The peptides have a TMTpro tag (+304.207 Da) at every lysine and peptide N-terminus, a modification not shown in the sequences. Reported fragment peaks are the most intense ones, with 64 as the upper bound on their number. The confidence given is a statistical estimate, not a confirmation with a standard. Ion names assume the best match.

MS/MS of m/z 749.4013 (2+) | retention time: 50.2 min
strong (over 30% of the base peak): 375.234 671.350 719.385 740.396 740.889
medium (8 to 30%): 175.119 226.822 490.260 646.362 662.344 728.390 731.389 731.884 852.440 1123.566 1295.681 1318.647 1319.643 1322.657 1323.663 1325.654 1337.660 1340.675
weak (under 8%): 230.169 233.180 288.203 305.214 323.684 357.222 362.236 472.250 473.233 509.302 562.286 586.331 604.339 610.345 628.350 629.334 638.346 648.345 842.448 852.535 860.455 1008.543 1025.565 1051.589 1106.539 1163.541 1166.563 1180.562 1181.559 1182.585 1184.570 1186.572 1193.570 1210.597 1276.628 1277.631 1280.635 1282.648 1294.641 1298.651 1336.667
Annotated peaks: 175.12: y1, 288.20: y2, 375.23: y3, 490.26: y4, 646.36: y5, 323.68: y5²⁺, 860.46: y7, 362.24: b1, 509.30: b2, 638.35: b3, 852.44: b5, 1008.54: b6, 1123.57: b7, 562.29: b7²⁺, 1210.60: b8, 662.34: b9²⁺, 357.22: y3-H2O, 472.25: y4-H2O, 473.23: y4-NH3, 628.35: y5-H2O, 629.33: y5-NH3, 842.45: y7-H2O, 1106.54: b7-NH3, 1193.57: b8-NH3, 610.35: a3, 740.40: precursor-H2O²⁺, 740.89: precursor-NH3²⁺, 305.21: intact tag
Top candidate: GFEVDRDSLR [99%]
Mods: only the fixed ones; Formula: C58[13C]7H105N17[15N]2O21; Calculated monoisotopic mass: 1496.7908 Da; Share of listed intensity explained: 55%; Cleavages seen: 8 of 9; Species: Bdellovibrio bacteriovorus; Measured neutral mass: 1496.788 Da

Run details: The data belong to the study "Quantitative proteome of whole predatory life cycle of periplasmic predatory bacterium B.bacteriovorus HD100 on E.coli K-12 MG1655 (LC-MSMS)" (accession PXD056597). Sample: Bdellovibrio bacteriovorus HD100. The sample: strain: HD100 and K-12 MG1655; material: cell pellet; genotype: wild type; medium: Ca/HEPES buffer. The peptides result from digestion with trypsin. Data were collected on Orbitrap Fusion Lumos.